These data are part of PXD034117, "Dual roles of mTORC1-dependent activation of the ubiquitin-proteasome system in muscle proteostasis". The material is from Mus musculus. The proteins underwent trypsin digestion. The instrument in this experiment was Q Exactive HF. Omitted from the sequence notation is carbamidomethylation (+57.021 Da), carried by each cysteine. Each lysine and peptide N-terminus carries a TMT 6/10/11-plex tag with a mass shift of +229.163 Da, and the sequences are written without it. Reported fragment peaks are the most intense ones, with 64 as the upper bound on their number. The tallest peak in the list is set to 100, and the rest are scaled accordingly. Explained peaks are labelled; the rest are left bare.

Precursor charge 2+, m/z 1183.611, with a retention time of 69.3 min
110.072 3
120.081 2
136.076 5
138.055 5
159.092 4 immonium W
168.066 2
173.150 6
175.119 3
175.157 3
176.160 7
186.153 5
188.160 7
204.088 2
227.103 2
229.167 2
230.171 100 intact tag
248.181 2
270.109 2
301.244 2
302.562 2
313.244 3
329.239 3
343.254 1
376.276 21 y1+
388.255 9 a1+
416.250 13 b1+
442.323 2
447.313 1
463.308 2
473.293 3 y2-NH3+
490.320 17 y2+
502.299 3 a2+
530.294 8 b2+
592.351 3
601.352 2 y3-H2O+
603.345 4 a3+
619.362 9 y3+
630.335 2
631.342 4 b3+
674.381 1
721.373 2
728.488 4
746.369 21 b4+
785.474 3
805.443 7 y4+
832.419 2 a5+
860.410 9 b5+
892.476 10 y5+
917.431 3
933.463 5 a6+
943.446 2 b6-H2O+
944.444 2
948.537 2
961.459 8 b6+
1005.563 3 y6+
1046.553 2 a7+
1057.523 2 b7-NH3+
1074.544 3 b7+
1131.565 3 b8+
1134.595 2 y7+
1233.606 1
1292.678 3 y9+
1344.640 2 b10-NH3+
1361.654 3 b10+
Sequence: WNTDNTLGTEISWENK - 0.99
Calculated monoisotopic mass: 2365.1956 Da; Explained intensity: 74%; Backbone bonds with an ion: 15 of 15; Taxon: Mus musculus; Neutral mass: 2365.207 Da